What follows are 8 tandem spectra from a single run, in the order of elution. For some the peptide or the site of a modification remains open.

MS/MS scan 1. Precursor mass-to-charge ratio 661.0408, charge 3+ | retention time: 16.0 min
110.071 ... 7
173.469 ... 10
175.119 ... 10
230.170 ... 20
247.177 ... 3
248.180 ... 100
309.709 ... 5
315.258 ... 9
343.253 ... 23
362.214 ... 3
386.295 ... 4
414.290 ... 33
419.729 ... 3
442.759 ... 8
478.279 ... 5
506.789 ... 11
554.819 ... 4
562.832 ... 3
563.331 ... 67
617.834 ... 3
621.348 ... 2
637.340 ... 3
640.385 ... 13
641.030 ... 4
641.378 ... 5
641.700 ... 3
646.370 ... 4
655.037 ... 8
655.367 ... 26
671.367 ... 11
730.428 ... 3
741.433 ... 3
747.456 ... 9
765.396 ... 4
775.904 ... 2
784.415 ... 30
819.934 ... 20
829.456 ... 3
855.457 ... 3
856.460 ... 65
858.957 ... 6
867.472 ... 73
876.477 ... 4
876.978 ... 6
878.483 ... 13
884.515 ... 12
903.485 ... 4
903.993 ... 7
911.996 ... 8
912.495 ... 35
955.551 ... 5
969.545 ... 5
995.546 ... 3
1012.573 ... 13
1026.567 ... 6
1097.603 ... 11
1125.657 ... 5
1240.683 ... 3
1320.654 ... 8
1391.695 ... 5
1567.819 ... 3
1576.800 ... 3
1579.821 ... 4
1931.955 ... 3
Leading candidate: unidentified
Neutral mass: 1980.101 Da

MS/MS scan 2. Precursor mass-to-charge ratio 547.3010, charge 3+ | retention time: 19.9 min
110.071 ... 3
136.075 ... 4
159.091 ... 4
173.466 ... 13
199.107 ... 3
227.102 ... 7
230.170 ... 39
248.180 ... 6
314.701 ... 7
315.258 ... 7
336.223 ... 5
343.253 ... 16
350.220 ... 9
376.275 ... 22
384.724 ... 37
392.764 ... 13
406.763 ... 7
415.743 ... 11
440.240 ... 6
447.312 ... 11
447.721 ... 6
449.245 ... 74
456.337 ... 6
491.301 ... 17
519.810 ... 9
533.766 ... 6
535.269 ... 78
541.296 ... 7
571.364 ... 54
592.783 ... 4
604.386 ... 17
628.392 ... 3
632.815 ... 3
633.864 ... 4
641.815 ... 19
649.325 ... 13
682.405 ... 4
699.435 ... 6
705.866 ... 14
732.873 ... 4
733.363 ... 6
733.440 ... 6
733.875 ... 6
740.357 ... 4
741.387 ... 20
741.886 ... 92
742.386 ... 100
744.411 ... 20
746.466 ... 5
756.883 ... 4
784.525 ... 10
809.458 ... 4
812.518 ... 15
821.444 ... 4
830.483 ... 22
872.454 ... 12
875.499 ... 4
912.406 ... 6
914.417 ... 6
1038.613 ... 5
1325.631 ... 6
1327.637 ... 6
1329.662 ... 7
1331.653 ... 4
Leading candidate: [TMT6plex]-IIDGDEAEVAK[TMT6plex] + a sodium ion in place of a proton (+21.982 Da) (site open)
Certainty: fairly confident
Next best: n/a
Protein match: Major facilitator superfamily (MFS) profile domain-containing protein (CTHT_0057310, G0SCI1)
Neutral mass: 1638.881 Da
Peak identities: {"230.170": "whole tag", "315.258": "a1", "343.253": "b1", "376.275": "y1", "447.312": "y2", "456.337": "b2", "535.269": "y8 2+", "541.296": "parent-H2O 3+", "571.364": "b3", "592.783": "y9 2+", "628.392": "b4", "649.325": "y10 2+", "746.466": "y5", "875.499": "y6"}

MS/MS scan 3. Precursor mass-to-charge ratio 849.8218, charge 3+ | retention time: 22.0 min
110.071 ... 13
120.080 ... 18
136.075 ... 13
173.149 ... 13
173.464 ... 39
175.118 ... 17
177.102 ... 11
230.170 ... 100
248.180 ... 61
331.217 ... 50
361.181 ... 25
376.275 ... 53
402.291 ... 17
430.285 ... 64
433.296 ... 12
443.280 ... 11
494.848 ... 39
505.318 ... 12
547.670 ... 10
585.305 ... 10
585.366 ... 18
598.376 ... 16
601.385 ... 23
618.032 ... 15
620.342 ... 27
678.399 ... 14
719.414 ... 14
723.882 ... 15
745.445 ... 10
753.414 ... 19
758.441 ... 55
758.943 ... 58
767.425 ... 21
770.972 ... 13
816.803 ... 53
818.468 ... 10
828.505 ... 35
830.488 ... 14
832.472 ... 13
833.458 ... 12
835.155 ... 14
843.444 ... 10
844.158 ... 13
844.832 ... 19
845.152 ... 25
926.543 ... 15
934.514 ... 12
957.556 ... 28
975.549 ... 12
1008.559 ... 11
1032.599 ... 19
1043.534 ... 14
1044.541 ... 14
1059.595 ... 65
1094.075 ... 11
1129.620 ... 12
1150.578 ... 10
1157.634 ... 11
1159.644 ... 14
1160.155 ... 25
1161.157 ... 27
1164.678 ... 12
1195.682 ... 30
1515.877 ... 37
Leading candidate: none found
Neutral mass: 2546.444 Da

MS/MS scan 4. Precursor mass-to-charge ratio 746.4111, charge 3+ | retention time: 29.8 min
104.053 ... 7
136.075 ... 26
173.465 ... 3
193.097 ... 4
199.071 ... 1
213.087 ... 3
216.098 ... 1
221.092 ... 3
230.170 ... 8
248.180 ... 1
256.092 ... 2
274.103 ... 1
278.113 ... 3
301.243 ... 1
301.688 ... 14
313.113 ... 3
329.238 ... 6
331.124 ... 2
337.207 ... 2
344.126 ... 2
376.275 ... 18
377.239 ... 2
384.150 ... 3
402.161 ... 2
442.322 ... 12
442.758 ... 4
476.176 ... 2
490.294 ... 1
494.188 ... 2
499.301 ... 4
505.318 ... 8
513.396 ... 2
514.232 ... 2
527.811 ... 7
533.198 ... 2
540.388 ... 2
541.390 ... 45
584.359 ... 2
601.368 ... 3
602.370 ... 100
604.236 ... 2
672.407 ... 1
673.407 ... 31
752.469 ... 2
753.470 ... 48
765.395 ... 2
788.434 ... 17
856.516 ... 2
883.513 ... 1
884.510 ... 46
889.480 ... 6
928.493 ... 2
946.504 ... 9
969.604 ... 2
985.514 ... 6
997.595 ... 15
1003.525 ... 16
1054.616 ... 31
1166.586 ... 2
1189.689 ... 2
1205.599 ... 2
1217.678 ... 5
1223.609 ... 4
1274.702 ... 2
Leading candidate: [TMT6plex]-VIVPDM[Oxidation]LGYGGTDAPEK[TMT6plex] via the M+1 peak
Certainty: fairly confident
Next best: n/a
Intensity explained: 72%
Protein match: AB hydrolase-1 domain-containing protein (CTHT_0024670, G0S5L4)
Neutral mass: 2236.211 Da (M+1 peak)
Residues the ladder does not order: P4-D5, M6-L7
Peak identities: {"104.053": "M immonium", "136.075": "Y immonium", "193.097": "internal-GY-CO", "213.087": "internal-PD", "216.098": "internal-GGT", "221.092": "internal-GY", "230.170": "whole tag", "256.092": "internal-GTD-H2O", "274.103": "internal-GTD", "278.113": "internal-GYG", "301.243": "a1", "301.688": "y3 2+", "329.238": "b1", "331.124": "internal-GGTD", "337.207": "y4 2+", "376.275": "y1", "442.322": "b2", "505.318": "y2", "513.396": "a3", "541.390": "b3", "584.359": "y3-H2O", "602.370": "y3", "673.407": "y4", "753.470": "b5", "788.434": "y5", "889.480": "y6", "928.493": "y7-H2O", "946.504": "y7", "985.514": "y8-H2O", "1003.525": "y8", "1166.586": "y9", "1205.599": "y10-H2O", "1223.609": "y10"}

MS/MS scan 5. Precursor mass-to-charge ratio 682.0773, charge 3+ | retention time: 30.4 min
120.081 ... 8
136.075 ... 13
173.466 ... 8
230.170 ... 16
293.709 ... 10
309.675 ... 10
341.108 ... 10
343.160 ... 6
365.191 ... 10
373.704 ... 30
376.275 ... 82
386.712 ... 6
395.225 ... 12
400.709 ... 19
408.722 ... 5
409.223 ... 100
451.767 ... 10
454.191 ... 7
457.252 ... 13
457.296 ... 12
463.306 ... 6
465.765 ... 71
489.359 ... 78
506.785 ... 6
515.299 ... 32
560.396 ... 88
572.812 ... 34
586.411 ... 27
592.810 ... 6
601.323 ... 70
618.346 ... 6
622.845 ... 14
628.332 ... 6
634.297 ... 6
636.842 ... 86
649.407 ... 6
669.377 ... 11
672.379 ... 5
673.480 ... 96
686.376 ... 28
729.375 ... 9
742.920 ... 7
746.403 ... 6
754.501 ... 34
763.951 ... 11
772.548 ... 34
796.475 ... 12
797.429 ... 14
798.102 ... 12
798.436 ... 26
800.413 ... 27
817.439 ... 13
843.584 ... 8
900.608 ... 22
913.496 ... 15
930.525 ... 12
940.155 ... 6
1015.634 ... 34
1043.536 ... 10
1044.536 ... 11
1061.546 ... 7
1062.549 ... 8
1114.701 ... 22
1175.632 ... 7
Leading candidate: [TMT6plex]-LNPDQYTIIPAPLK[TMT6plex] via the M+3 peak
Certainty: confident
Next best: n/a
Intensity explained: 25%
Protein match: Importin N-terminal domain-containing protein (CTHT_0036850, G0S7M4)
Neutral mass: 2043.210 Da (M+3 peak)
Residues the ladder does not order: L1-N2, P3-D4, Y6-T7, P10-A11
Peak identities: {"136.075": "Y immonium", "230.170": "whole tag", "293.709": "y3 2+", "376.275": "y1", "457.296": "b2", "489.359": "y2", "586.411": "y3", "669.377": "b4", "754.501": "y5", "797.429": "b5", "798.436": "b5 13C", "1043.536": "b7-H2O", "1044.536": "b7-H2O 13C", "1061.546": "b7", "1062.549": "b7 13C"}

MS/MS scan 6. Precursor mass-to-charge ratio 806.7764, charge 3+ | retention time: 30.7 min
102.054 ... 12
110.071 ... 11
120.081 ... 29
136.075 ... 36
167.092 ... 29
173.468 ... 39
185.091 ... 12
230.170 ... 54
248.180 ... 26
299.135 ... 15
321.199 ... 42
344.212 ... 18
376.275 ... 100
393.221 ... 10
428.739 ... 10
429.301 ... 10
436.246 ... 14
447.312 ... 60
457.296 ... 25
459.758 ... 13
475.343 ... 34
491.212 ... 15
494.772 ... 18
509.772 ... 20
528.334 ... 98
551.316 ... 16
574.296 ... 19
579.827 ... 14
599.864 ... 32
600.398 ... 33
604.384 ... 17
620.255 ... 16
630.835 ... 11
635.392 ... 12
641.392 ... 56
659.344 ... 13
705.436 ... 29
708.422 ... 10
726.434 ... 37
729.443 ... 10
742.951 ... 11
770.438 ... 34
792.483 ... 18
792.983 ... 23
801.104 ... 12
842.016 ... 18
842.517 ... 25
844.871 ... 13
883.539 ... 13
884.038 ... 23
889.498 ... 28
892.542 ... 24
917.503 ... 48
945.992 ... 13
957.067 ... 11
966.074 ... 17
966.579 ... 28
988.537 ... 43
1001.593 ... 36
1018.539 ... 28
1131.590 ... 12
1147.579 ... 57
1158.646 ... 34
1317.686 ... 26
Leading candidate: [TMT6plex]-NLAPTYEELGLAFEH[Carbamidomethyl]AK[TMT6plex]
Certainty: fairly confident
Next best: n/a
Error: +3.2 ppm
Intensity explained: 60%
Protein match: protein disulfide-isomerase (CTHT_0065740, G0SGB6)
Neutral mass: 2417.307 Da
Residues the ladder does not order: P4-T5
Peak identities: {"102.054": "E immonium", "110.071": "H immonium", "120.081": "F immonium", "136.075": "Y immonium", "230.170": "whole tag", "321.199": "y3 2+", "344.212": "b1", "376.275": "y1", "429.301": "a2", "447.312": "y2", "457.296": "b2", "491.212": "internal-PTYE", "494.772": "y6 2+", "528.334": "b3", "551.316": "y7 2+", "579.827": "y8 2+", "620.255": "internal-PTYEE", "641.392": "y3", "708.422": "b5-H2O", "726.434": "b5", "770.438": "y4", "801.104": "parent-NH3 3+", "889.498": "b6", "917.503": "y5", "945.992": "y14 2+", "988.537": "y6", "1018.539": "b7", "1147.579": "b8", "1158.646": "y8", "1317.686": "b10"}

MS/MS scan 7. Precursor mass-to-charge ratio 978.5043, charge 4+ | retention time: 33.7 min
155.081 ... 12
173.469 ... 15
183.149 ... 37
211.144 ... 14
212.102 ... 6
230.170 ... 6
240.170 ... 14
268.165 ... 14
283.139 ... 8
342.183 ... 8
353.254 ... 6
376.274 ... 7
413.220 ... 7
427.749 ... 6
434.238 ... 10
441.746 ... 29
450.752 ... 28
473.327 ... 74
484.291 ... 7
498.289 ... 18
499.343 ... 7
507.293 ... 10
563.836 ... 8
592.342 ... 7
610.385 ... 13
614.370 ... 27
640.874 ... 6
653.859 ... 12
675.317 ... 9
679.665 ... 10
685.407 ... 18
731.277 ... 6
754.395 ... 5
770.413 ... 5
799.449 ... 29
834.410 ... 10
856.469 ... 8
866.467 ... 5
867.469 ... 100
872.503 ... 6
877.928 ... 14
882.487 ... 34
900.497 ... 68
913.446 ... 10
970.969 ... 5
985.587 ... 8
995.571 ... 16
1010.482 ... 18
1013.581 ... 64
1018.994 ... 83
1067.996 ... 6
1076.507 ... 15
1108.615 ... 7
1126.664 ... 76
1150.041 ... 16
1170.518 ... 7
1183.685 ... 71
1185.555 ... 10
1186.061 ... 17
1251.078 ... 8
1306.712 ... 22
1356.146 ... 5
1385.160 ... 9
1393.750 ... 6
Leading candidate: [TMT6plex]-VGIDANTILGPIM[Oxidation]AFDPNASC[Carbamidomethyl]NSPTLQPC[Carbamidomethyl]HPK[TMT6plex] via the M+1 peak
Certainty: fairly confident
Next best: n/a
Intensity explained: 81%
Protein match: Glucoamylase (CTHT_0020730, G0S3E5)
Neutral mass: 3909.988 Da (M+1 peak)
Residues the ladder does not order: V1-I3, P11-M13, P17-N18, P24-T25, L26-Q27
Peak identities: {"155.081": "internal-GP", "183.149": "internal-PI-CO", "211.144": "internal-PI", "212.102": "internal-PN", "230.170": "whole tag", "268.165": "internal-LGP", "283.139": "internal-PNA", "376.274": "y1", "434.238": "y5 2+", "473.327": "y2", "499.343": "b3", "610.385": "y3", "614.370": "b4", "653.859": "y9 2+", "679.665": "y16 3+", "685.407": "b5", "754.395": "y11 2+", "770.413": "y4", "799.449": "b6", "834.410": "y12 2+", "867.469": "y5", "872.503": "a7", "877.928": "y13 2+", "882.487": "b7-H2O", "900.497": "b7", "913.446": "y14 2+", "985.587": "a8", "995.571": "b8-H2O", "1010.482": "y16-NH3 2+", "1013.581": "b8", "1018.994": "y16 2+", "1067.996": "y17-NH3 2+", "1076.507": "y17 2+", "1108.615": "y7", "1126.664": "b9", "1150.041": "y18 2+", "1183.685": "b10", "1185.555": "y19 2+", "1186.061": "y19 2+ 13C", "1306.712": "y9", "1393.750": "y10"}

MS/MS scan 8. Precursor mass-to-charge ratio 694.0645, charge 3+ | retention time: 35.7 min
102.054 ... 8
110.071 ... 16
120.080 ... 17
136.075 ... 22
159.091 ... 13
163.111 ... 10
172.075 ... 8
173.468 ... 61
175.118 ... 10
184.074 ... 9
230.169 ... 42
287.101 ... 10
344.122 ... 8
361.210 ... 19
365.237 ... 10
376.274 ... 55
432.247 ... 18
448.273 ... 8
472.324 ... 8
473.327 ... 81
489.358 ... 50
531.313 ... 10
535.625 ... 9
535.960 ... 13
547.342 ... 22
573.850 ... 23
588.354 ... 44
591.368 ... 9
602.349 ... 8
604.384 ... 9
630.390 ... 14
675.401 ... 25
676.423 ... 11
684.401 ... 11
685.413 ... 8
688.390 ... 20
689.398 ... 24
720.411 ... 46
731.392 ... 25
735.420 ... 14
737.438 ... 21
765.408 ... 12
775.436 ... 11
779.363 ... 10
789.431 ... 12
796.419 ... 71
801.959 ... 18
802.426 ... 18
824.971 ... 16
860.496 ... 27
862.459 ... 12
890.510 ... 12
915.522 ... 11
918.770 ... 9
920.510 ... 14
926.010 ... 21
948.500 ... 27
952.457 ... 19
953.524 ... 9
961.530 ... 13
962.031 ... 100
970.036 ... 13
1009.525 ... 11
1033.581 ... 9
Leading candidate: [TMT6plex]-MAVAEALLNLGAADIK[TMT6plex] with a sodium ion in place of a proton (+21.982 Da); the site is not settled
Certainty: fairly confident
Next best: n/a
Protein match: Phosphoribosylformylglycinamidine synthase (CTHT_0031290, G0S4K1)
Neutral mass: 2079.172 Da
Peak identities: {"102.054": "E immonium", "230.169": "whole tag", "361.210": "b1", "376.274": "y1", "432.247": "b2", "472.324": "y2-NH3", "489.358": "y2", "531.313": "b3", "602.349": "b4", "675.401": "y11 2+", "688.390": "parent-NH3 3+", "731.392": "b5", "775.436": "y13 2+", "802.426": "b6", "824.971": "y14 2+", "860.496": "y15 2+", "915.522": "b7"}

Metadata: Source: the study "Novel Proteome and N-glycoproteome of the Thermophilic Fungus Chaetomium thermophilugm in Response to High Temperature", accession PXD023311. Organism of origin: Thermochaetoides thermophila. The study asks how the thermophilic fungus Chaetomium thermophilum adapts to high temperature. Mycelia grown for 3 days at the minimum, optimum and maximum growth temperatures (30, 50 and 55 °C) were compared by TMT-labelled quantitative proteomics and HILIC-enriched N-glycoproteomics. The sample: strain: CGMCC 3.17990; material: mycelium; medium: CCM medium; time: 3 days growth; temperature: 30, 50 and 55 °C mixed in one TMT set; fraction: 1. The proteins were cleaved with trypsin. Instrument: Q Exactive Plus, HCD.